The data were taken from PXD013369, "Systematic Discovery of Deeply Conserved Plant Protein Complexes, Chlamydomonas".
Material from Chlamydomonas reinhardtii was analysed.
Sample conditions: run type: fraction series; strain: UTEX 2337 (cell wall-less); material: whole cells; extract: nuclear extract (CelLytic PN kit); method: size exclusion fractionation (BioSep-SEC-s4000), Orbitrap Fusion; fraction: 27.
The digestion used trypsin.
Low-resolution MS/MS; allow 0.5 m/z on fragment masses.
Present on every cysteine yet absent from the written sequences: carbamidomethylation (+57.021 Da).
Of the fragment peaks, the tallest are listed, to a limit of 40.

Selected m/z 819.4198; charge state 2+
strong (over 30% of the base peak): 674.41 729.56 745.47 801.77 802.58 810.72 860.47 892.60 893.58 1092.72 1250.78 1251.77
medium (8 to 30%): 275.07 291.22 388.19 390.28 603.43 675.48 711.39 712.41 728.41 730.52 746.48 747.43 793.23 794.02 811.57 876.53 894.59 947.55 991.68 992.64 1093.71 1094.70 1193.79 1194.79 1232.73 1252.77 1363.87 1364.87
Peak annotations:
- 291.22: y3 +GSK
- 390.28: y4 +V
- 603.43: y6 +NV
- 674.41: y7 +A
- 745.47: y8 +A
- 892.60: y9 +F
- 991.68: y10 +V
- 1092.72: y11 +T
- 1193.79: y12 +T
- 1250.78: y13 +G
- 1363.87: y14 +I
- 275.07: b2 +CN
- 388.19: b3 +I
- 746.48: b7
- 1232.73: y13-H2O
- 728.41: b7-H2O
- 876.53: b8-NH3
- 947.55: b9-NH3
- 810.72: precursor-H2O 2+
- 675.48: y7 isotope
- 747.43: b7 isotope
- 992.64: y10 isotope
- 1093.71: y11 isotope
- 1194.79: y12 isotope
- 1251.77: y13 isotope
- 1364.87: y14 isotope
Call: CNIGTTVFAANVVGSK, confident
Calculated monoisotopic mass: 1636.8243 Da | Error: +0.5 ppm | Intensity explained: 64% | Bonds covered: 11 of 15 | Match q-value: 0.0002 | Order not shown by the fragments: C1-N2, N11-V12, G14-K16